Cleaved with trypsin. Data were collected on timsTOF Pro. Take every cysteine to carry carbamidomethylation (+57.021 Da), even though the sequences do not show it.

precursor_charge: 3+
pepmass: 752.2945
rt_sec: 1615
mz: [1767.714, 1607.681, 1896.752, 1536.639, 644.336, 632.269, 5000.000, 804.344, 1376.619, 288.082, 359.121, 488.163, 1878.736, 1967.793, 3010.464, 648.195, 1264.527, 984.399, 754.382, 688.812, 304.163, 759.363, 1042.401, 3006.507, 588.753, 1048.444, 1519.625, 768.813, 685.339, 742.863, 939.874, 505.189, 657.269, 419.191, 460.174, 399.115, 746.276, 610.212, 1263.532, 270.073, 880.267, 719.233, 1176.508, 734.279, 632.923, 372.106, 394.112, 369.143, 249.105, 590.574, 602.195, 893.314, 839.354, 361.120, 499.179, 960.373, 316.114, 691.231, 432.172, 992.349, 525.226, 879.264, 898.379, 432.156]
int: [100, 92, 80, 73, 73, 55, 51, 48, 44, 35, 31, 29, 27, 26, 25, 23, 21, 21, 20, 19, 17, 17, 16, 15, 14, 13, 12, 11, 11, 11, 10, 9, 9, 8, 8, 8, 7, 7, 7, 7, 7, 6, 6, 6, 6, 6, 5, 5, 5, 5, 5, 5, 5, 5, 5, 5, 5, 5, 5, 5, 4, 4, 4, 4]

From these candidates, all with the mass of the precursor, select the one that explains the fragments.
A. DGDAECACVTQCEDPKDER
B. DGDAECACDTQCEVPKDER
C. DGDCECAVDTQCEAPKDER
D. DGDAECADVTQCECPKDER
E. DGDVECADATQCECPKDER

Answer A: DGDAECACVTQCEDPKDER.

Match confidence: confident, 99%
Fragment annotation: 270.073 b3-H2O, 288.082 b3, 304.163 y2, 316.114 internal DAE, 359.121 b4, 361.120 internal AEC, 419.191 y3, 432.156 internal AECA, 488.163 b5, 588.753 y9++, 644.336 y5, 648.195 b6, 688.812 y11++, 719.233 b7, 759.363 y6, 804.344 y13++, 879.264 b8, 939.874 y15-H2O++, 984.399 y16++, 1048.444 y8, 1176.508 y9, 1376.619 y11, 1519.625 y12-NH3, 1536.639 y12, 1607.681 y13, 1767.714 y14, 1878.736 y15-H2O, 1896.752 y15, 1967.793 y16